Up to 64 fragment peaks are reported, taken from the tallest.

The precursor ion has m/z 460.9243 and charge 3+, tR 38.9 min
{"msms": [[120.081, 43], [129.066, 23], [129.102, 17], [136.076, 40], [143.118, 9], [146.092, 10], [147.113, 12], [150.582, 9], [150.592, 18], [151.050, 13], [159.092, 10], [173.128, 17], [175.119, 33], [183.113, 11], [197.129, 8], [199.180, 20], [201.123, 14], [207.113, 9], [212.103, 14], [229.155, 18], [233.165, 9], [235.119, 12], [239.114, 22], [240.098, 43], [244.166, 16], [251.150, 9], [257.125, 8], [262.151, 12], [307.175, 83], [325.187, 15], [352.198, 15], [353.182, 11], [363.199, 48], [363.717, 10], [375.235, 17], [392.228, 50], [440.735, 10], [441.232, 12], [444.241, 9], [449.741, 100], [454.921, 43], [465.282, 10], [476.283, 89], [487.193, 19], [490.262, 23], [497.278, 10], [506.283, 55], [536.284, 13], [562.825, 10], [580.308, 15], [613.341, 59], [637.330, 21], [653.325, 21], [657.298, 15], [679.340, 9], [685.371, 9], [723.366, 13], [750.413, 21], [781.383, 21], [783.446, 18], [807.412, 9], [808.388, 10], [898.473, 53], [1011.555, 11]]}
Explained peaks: y1 = 175.119, b2-H2O = 239.114, b2-NH3 = 240.098, internal LH = 251.150, b2 = 257.125, y2 = 262.151, y5^2 = 307.175, b3-H2O = 352.198, b3-NH3 = 353.182, y3 = 363.199, y6^2 = 363.717, y7^2 = 392.228, y8-H2O^2 = 440.735, y8-NH3^2 = 441.232, b8-H2O^2 = 444.241, y8^2 = 449.741, precursor-H2O^3 = 454.921, b4-H2O = 465.282, y4 = 476.283, y9-H2O^2 = 497.278, y9^2 = 506.283, y10^2 = 562.825, b5-H2O = 580.308, y5 = 613.341, b6-H2O = 637.330, b7-H2O = 750.413, y7 = 783.446, y8 = 898.473, y9 = 1011.555
Possible identities:
* QQILDGLHLTSR - 99%
Monoisotopic mass: 1379.7521 Da; Backbone bonds with an ion: 10 of 11; From protein: Inhibin beta E chain (INHBE, P58166); Residues: 49-60; Species: Homo sapiens; Precursor neutral mass: 1379.751 Da

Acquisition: The sample material stems from Homo sapiens. Protease for the digest: trypsin. MS instrument: Orbitrap Fusion Lumos | fragmentation: HCD.